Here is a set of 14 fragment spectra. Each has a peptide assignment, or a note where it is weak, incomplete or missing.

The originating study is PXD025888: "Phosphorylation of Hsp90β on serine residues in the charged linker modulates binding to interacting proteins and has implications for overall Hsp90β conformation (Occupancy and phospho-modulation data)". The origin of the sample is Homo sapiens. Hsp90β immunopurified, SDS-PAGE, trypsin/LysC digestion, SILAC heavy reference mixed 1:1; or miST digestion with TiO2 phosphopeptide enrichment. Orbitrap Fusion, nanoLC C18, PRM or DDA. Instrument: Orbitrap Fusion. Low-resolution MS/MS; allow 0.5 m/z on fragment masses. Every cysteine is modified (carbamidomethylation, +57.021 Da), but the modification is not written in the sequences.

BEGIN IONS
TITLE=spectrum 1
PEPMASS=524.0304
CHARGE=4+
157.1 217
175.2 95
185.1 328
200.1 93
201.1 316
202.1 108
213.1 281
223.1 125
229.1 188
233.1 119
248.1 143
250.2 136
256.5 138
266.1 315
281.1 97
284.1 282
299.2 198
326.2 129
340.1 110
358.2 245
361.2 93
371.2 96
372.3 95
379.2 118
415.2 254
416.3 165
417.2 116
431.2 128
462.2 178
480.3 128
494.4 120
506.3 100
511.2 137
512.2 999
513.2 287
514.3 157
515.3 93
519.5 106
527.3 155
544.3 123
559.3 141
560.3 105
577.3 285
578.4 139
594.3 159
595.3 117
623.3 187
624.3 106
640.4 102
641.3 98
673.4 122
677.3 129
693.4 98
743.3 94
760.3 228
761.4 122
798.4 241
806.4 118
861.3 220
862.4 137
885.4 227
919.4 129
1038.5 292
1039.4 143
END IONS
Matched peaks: {"b2-NH3": 233.1, "b2": 250.2, "y2-H2O": 266.1, "y2": 284.1, "b3-H2O": 361.2, "b3": 379.2, "y3": 415.2, "b4": 480.3, "y4": 512.2, "y4 M+1": 513.2, "b5-NH3 or b10²⁺": 577.3, "b5": 594.3, "y5-H2O": 623.3, "y5": 641.3, "b6-H2O": 673.4, "b12²⁺": 677.3, "b7": 806.4, "b8": 919.4, "y9": 1038.5, "y9 M+1": 1039.4}
Candidates:
1. K[+8.0142]LETNPDIK[+8.0142]PSNVEPMEK[+8.0142] (near certain)
Molecular formula: C71[13C]18H149N17[15N]6O31S | Error: -0.6 ppm | Backbone bonds with an ion: 12 of 17 | Precursor neutral mass: 2092.092 Da

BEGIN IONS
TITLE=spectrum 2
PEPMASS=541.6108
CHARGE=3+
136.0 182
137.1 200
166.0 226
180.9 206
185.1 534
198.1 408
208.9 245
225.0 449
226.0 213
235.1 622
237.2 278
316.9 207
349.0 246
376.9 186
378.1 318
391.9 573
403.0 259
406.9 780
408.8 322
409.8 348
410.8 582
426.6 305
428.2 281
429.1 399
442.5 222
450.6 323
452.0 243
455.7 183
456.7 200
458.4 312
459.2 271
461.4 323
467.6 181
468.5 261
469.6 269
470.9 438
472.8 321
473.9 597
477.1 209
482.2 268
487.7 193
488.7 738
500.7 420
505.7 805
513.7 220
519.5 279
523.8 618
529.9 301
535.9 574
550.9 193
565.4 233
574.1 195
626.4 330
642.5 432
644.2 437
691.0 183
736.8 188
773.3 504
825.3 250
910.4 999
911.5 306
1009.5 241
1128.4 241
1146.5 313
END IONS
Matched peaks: {"y1": 185.1, "b2-H2O": 225.0, "y6²⁺": 455.7, "y3": 458.4, "b4": 477.1, "y7²⁺": 505.7, "parent-H2O³⁺": 535.9, "y8²⁺ or b9-H2O²⁺": 574.1, "y9²⁺": 642.5, "y4": 644.2, "y10²⁺": 691.0, "y5": 773.3, "y6": 910.4, "y6 M+1": 911.5, "y7": 1009.5, "y8": 1146.5}
Candidates:
1. QNPHHVHEWHK[+8.0142]R[+10.0083] (near certain)
Molecular formula: C59[13C]12H101N21[15N]6O17 | Error: +0.8 ppm | Backbone bonds with an ion: 9 of 11 | Precursor neutral mass: 1621.811 Da

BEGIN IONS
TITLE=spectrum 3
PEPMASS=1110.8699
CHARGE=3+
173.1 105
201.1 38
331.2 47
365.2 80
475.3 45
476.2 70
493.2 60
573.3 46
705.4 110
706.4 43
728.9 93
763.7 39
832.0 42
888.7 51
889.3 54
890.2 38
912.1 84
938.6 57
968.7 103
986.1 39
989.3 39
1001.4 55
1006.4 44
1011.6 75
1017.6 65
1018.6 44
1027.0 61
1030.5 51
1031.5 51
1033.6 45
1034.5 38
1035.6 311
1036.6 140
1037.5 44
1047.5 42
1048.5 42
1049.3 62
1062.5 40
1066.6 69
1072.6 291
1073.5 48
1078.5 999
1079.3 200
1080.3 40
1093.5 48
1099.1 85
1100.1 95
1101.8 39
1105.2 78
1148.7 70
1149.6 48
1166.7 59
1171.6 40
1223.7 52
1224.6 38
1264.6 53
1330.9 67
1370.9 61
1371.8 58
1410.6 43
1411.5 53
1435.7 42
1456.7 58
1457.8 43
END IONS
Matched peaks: {"a2": 173.1, "b2": 201.1, "y3": 365.2, "y4-H2O": 475.3, "y4-NH3": 476.2, "y4": 493.2, "b5": 573.3, "y6": 705.4, "y6 M+1": 706.4, "y13²⁺": 728.9, "y14-H3PO4²⁺": 763.7, "y15-H3PO4²⁺": 832.0, "b15-H3PO4²⁺": 889.3, "y16-H3PO4²⁺": 912.1, "y8": 938.6, "y25-H3PO4³⁺": 968.7, "y9-H2O": 1017.6, "y9": 1035.6, "y9 M+1": 1036.6, "parent-H3PO4³⁺": 1078.5, "y10": 1171.6, "y21-H3PO4²⁺": 1223.7, "b22-H3PO4²⁺": 1264.6, "b12": 1410.6}
Candidates:
1. SLENETLNK[+8.0142]EEDCHS[+79.9663]PTSK[+8.0142]PPK[+8.0142]PDQPLK[+8.0142] (near certain)
Molecular formula: C112[13C]24H221N30[15N]8O53PS | Error: +2.6 ppm | Backbone bonds with an ion: 10 of 27 | Precursor neutral mass: 3329.588 Da

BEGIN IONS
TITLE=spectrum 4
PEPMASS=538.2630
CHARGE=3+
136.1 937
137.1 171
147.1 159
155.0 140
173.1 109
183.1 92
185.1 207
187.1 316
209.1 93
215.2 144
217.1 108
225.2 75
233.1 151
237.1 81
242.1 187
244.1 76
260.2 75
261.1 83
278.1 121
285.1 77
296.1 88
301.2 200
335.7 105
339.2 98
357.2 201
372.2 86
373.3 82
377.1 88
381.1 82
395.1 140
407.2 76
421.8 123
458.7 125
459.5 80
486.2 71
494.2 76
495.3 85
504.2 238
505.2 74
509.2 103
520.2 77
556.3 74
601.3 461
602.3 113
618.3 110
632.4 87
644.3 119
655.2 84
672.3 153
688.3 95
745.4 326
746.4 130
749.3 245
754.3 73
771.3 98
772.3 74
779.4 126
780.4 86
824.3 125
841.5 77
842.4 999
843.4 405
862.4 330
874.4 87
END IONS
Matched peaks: {"Imm-Y": 136.1, "y1": 185.1, "b2-H2O": 260.2, "b2-NH3": 261.1, "b2": 278.1, "y5²⁺": 301.2, "y3-H2O": 339.2, "y3": 357.2, "b3": 407.2, "y8²⁺": 421.8, "y4-H2O": 486.2, "y4": 504.2, "y4 M+1": 505.2, "y5": 601.3, "y5 M+1": 602.3, "a5": 644.3, "b5-NH3": 655.2, "b5": 672.3, "y6": 688.3, "y7": 745.4, "y7 M+1": 746.4, "b6-NH3": 754.3, "b6": 771.3, "y8": 842.4, "y8 M+1": 843.4}
Candidates:
1. YNEQHVPGSPFTAR[+10.0083] (near certain)
Molecular formula: C65[13C]6H103N17[15N]4O22 | Error: +0.2 ppm | Backbone bonds with an ion: 10 of 13 | Precursor neutral mass: 1611.767 Da

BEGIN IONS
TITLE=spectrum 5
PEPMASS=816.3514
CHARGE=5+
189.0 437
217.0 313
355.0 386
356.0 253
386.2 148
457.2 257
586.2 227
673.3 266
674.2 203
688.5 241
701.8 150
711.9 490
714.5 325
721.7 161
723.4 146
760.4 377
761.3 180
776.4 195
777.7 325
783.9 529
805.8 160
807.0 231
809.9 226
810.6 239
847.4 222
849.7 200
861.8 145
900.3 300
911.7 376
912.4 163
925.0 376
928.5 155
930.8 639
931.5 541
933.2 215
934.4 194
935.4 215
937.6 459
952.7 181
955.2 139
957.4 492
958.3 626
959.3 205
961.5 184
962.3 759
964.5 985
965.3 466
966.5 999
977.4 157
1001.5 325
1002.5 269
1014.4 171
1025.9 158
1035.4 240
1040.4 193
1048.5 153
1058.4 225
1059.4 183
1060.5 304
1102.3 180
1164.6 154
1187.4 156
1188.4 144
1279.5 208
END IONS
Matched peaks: {"a2": 189.0, "b2": 217.0, "y3": 386.2, "y4": 457.2, "y5": 586.2, "y6": 673.3, "b14²⁺": 701.8, "y7": 760.4, "y7 M+1": 761.3, "y14²⁺": 776.4, "y8": 847.4, "b8": 900.3, "y24³⁺": 911.7, "y25³⁺": 930.8, "y9": 934.4, "b18²⁺": 937.6, "b9": 957.4, "y26³⁺": 964.5, "y10": 1035.4, "b10-H2O": 1040.4, "b10": 1058.4, "b10 M+1": 1059.4, "y29³⁺": 1060.5, "y11": 1164.6, "b11": 1187.4, "b11 M+1": 1188.4, "y12": 1279.5}
Candidates:
1. DTDSDR[+10.0083]EAGTETGGENNDK[+8.0142]EEEEK[+8.0142]K[+8.0142]DETSSSSEANSR[+10.0083] (near certain)
Molecular formula: C123[13C]30H245N35[15N]14O79 | Error: -1.1 ppm | Backbone bonds with an ion: 20 of 36 | Precursor neutral mass: 4076.721 Da

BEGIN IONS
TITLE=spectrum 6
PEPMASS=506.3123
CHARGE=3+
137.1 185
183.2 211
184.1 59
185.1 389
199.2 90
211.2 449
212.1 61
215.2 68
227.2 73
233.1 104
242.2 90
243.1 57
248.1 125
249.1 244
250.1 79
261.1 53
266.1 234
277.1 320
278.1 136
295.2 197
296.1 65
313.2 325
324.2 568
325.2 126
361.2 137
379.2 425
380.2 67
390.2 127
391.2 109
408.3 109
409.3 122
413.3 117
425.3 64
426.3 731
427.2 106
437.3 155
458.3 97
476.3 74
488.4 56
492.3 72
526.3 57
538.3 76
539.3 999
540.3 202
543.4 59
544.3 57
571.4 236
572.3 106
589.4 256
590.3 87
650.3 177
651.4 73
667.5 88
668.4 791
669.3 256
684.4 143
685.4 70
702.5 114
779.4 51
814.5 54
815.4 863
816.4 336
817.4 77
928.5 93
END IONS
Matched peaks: {"y1": 185.1, "b2-H2O": 248.1, "b2-NH3": 249.1, "b2": 266.1, "y2-H2O or b5²⁺": 295.2, "y2": 313.2, "y6²⁺ or y3-H2O": 408.3, "y3-NH3": 409.3, "b7²⁺": 425.3, "y3": 426.3, "y3 M+1": 427.2, "b4-H2O": 458.3, "b4": 476.3, "y4": 539.3, "y4 M+1": 540.3, "b5-H2O": 571.4, "b5": 589.4, "b5 M+1": 590.3, "y5-H2O": 650.3, "y5": 668.4, "y5 M+1": 669.3, "b6": 702.5, "y6": 815.4, "y6 M+1": 816.4, "y7": 928.5}
Candidates:
1. EK[+8.0142]PLLIFEILQR[+10.0083] (near certain)
Molecular formula: C59[13C]12H119N11[15N]6O18 | Error: +0.5 ppm | Backbone bonds with an ion: 9 of 11 | Precursor neutral mass: 1515.915 Da

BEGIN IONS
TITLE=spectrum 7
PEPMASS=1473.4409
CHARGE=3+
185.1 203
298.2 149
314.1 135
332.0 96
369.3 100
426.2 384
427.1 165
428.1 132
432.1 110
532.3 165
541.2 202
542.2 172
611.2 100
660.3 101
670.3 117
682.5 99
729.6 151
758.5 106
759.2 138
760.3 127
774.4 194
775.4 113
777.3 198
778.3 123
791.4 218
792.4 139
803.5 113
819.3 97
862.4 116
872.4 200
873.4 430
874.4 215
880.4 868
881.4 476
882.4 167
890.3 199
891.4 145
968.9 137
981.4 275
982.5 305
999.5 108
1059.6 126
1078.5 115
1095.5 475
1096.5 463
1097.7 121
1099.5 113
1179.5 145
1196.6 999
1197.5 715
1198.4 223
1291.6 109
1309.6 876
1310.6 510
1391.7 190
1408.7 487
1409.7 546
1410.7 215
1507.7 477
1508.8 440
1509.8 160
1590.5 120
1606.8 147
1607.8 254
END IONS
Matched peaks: none made
Candidates: none found
Precursor neutral mass: 4417.301 Da

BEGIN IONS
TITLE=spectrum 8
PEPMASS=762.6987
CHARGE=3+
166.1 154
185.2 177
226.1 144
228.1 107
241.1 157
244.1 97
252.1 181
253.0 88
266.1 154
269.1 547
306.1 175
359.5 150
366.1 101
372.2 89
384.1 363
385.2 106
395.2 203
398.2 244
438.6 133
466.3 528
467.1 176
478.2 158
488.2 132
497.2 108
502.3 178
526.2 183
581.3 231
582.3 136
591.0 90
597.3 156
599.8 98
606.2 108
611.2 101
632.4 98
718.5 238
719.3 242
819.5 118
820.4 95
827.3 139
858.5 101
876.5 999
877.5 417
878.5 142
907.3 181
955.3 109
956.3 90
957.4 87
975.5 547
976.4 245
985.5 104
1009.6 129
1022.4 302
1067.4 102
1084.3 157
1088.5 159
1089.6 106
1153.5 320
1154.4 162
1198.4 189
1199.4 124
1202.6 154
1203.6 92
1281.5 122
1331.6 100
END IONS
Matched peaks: {"y1": 185.2, "a2": 241.1, "b2": 269.1, "b5²⁺": 306.1, "b3-H2O": 366.1, "b3": 384.1, "b3 M+1": 385.2, "y3": 395.2, "y4": 466.3, "y4 M+1": 467.1, "b8²⁺": 478.2, "y9²⁺": 488.2, "b4": 497.2, "y5": 581.3, "b10²⁺": 599.8, "b5": 611.2, "y6": 718.5, "y19³⁺": 719.3, "y7": 819.5, "b7": 827.3, "y8-H2O": 858.5, "y8": 876.5, "y8 M+1": 877.5, "b8": 955.3, "y9": 975.5, "y9 M+1": 976.4, "y18²⁺": 1009.6, "b9-NH3": 1067.4, "b9": 1084.3, "y10": 1088.5, "y10 M+1": 1089.6, "b10": 1198.4, "b10 M+1": 1199.4, "y11": 1202.6, "y11 M+1": 1203.6, "y12": 1331.6}
Candidates:
1. MHDLNTDQENLVGTHDAPIR[+10.0083] (near certain)
Molecular formula: C88[13C]6H150N26[15N]4O34S | Error: +0.4 ppm | Backbone bonds with an ion: 17 of 19 | Precursor neutral mass: 2285.074 Da

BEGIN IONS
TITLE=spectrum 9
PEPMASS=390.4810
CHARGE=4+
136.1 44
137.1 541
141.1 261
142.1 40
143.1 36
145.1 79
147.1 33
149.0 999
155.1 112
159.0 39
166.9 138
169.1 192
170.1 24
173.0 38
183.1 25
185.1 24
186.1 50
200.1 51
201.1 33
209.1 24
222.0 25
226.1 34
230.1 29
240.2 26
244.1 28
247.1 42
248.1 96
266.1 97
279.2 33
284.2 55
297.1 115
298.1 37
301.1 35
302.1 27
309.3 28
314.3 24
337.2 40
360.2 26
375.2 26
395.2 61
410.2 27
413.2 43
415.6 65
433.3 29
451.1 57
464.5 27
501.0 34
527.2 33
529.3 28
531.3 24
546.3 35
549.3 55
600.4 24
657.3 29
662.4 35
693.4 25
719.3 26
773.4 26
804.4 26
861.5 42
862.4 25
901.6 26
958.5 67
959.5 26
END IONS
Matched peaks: {"y1-H2O": 137.1, "a2": 141.1, "y1": 155.1, "b2": 169.1, "b3-H2O": 248.1, "b3": 266.1, "y2": 284.2, "b4": 337.2, "y3-H2O": 395.2, "y3": 413.2, "y4-H2O": 531.3, "y4": 549.3, "y5": 662.4, "y6-NH3": 773.4, "y7": 861.5, "y7 M+1": 862.4, "y8": 958.5, "y8 M+1": 959.5}
Candidates:
1. PAPAQK[+8.0142]PAQLK[+8.0142]EEK[+8.0142] (near certain)
Molecular formula: C50[13C]18H115N13[15N]6O21 | Error: +0.5 ppm | Backbone bonds with an ion: 10 of 13 | Precursor neutral mass: 1557.895 Da

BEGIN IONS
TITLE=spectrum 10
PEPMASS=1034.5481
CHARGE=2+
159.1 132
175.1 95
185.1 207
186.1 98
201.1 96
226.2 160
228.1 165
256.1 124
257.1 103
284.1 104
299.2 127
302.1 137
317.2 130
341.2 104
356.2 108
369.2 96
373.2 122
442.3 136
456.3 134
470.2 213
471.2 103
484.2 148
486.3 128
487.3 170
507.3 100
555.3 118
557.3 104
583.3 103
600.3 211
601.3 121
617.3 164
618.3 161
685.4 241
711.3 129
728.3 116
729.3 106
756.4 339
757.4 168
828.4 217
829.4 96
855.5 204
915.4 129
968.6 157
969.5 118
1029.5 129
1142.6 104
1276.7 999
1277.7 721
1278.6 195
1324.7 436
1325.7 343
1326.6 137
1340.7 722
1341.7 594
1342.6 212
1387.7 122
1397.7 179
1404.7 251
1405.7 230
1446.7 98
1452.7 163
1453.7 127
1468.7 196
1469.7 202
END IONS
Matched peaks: {"y1": 185.1, "y2": 256.1, "b3-H2O": 284.1, "b3": 302.1, "y3": 369.2, "b4": 373.2, "y4": 456.3, "b5-NH3": 470.2, "b5": 487.3, "y5": 557.3, "b6-NH3": 583.3, "b6": 600.3, "y7": 685.4, "b7-NH3": 711.3, "b7": 728.3, "y8": 756.4, "y8 M+1": 757.4, "y9": 855.5, "y10": 968.6, "y10 M+1": 969.5, "y13": 1340.7, "y13 M+1": 1341.7, "y14": 1468.7, "y14 M+1": 1469.7}
Candidates:
1. VAMANIQPQM[+15.9949]LVAGATSIAR[+10.0083] (near certain)
Molecular formula: C81[13C]6H152N22[15N]4O27S2 | Error: -1.3 ppm | Backbone bonds with an ion: 14 of 19 | Precursor neutral mass: 2067.082 Da

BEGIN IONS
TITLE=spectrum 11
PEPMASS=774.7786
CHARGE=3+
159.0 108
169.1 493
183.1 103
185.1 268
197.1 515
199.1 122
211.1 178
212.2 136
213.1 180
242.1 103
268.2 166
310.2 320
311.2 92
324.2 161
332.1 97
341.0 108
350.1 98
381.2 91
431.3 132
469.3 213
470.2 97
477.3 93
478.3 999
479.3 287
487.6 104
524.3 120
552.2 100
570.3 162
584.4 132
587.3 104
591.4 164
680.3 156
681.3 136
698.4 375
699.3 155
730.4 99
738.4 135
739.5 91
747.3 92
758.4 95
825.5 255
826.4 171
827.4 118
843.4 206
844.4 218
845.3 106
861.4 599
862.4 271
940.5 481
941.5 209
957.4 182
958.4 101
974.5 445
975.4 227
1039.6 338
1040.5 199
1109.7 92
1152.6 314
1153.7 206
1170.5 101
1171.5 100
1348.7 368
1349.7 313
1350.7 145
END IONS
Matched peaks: {"y2": 268.2, "y3": 381.2, "b5": 469.3, "y4": 478.3, "y4 M+1": 479.3, "b6-H2O": 552.2, "b6": 570.3, "y5": 591.4, "b7-H2O": 680.3, "b7": 698.4, "b7 M+1": 699.3, "y6": 738.4, "y7": 825.5, "y7 M+1": 826.4, "b8-H2O": 843.4, "b8-NH3": 844.4, "b8-NH3 M+1": 845.3, "b8": 861.4, "b8 M+1": 862.4, "y8": 940.5, "y8 M+1": 941.5, "b9-NH3": 957.4, "b9-NH3 M+1": 958.4, "b9": 974.5, "b9 M+1": 975.4, "y9": 1039.6, "y9 M+1": 1040.5, "y10": 1152.6, "y10 M+1": 1153.7, "b11": 1170.5, "y12": 1348.7, "y12 M+1": 1349.7}
Candidates:
1. NPSGLTQYIPVLVDSFLPLLK[+8.0142] (very likely)
Molecular formula: C104[13C]6H176N22[15N]2O30 | Error: +0.6 ppm | Backbone bonds with an ion: 14 of 20 | Precursor neutral mass: 2321.314 Da

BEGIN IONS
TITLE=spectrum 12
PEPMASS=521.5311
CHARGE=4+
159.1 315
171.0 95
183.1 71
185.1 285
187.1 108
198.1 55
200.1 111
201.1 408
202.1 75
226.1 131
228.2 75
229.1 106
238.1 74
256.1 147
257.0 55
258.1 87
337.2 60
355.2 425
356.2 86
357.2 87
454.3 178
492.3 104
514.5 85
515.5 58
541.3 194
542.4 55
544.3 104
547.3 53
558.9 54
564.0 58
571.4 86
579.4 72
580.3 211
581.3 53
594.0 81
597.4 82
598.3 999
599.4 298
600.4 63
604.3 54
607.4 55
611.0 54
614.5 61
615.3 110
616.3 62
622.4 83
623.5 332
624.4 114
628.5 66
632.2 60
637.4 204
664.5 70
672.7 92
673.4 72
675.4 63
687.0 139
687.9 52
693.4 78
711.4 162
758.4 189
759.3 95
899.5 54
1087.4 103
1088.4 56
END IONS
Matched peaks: {"Imm-W": 159.1, "y1": 185.1, "a2": 201.1, "b2": 229.1, "y2-H2O": 238.1, "y2": 256.1, "y3-H2O": 337.2, "y3": 355.2, "y3 M+1": 356.2, "b3": 357.2, "y4": 454.3, "y5": 541.3, "y5 M+1": 542.4, "b9²⁺": 544.3, "y6-H2O": 580.3, "y6": 598.3, "y6 M+1": 599.4, "b5-H2O": 604.3, "b5": 622.4, "b10²⁺": 637.4, "b11²⁺": 687.0, "y7-H2O": 693.4, "y7": 711.4, "b6": 758.4, "b6 M+1": 759.3, "b9": 1087.4, "b9 M+1": 1088.4}
Candidates:
1. DIQQHK[+8.0142]EEAWVIGSVVAR[+10.0083] (near certain)
Molecular formula: C79[13C]12H145N21[15N]6O28 | Error: -1.2 ppm | Backbone bonds with an ion: 13 of 17 | Precursor neutral mass: 2082.095 Da

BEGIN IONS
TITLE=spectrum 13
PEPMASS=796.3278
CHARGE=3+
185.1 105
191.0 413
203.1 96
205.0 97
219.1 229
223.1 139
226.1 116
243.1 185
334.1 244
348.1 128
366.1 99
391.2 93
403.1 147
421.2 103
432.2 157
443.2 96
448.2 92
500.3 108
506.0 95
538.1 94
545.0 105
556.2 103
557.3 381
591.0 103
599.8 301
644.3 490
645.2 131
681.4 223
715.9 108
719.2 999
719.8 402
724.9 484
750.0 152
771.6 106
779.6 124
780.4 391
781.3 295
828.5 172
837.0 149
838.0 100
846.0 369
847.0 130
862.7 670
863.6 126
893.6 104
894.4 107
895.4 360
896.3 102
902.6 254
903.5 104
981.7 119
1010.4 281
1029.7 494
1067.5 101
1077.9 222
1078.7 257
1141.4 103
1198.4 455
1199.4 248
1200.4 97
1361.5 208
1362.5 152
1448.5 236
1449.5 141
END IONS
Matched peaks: {"y1": 185.1, "a2": 191.0, "b2": 219.1, "b3": 334.1, "y9²⁺": 391.2, "b4-H2O": 403.1, "b4": 421.2, "y5": 443.2, "y10²⁺": 448.2, "y6": 500.3, "y11²⁺": 506.0, "a5": 556.2, "y7": 557.3, "y13²⁺": 599.8, "y8": 644.3, "y8 M+1": 645.2, "y14²⁺": 681.4, "y15-H2O²⁺": 715.9, "y15²⁺": 724.9, "y9": 781.3, "y17²⁺": 846.0, "y10": 895.4, "y10 M+1": 896.3, "y18²⁺": 902.6, "y11": 1010.4, "b20²⁺": 1029.7, "y12": 1141.4, "y13": 1198.4, "y13 M+1": 1199.4, "y14": 1361.5, "y14 M+1": 1362.5, "y15": 1448.5, "y15 M+1": 1449.5}
Candidates:
1. SMDSYLNQSYGMDNHSGGGGGSR[+10.0083] (near certain)
Molecular formula: C88[13C]6H141N27[15N]4O38S2 | Error: +1.6 ppm | Backbone bonds with an ion: 18 of 22 | Precursor neutral mass: 2385.962 Da

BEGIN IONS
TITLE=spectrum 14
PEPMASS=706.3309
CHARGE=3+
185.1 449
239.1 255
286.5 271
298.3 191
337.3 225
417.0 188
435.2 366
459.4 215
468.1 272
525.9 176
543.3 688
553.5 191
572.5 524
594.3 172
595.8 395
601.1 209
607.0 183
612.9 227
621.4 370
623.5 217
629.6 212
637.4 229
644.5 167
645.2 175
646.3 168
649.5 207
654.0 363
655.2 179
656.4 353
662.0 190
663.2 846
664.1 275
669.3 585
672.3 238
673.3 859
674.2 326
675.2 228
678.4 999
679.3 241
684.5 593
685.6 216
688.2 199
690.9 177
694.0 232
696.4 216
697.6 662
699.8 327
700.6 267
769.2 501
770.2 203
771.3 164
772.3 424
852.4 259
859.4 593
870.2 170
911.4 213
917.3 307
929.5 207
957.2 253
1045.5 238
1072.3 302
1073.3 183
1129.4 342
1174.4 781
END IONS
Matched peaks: {"y1": 185.1, "y2": 298.3, "y5²⁺": 337.3, "y3": 435.2, "b11²⁺": 629.6, "y5": 673.3, "y5 M+1": 674.2, "b6": 769.2, "b6 M+1": 770.2, "y6": 772.3, "b7-H2O": 852.4, "y7": 859.4, "b7": 870.2, "y16²⁺": 911.4, "y9": 1045.5, "b9": 1072.3, "b9 M+1": 1073.3, "b10": 1129.4}
Candidates:
1. R[+10.0083]EEQTDTSDGESVTHHIR[+10.0083] (near certain)
Molecular formula: C71[13C]12H133N21[15N]8O35 | Error: +1.2 ppm | Backbone bonds with an ion: 11 of 17 | Precursor neutral mass: 2115.971 Da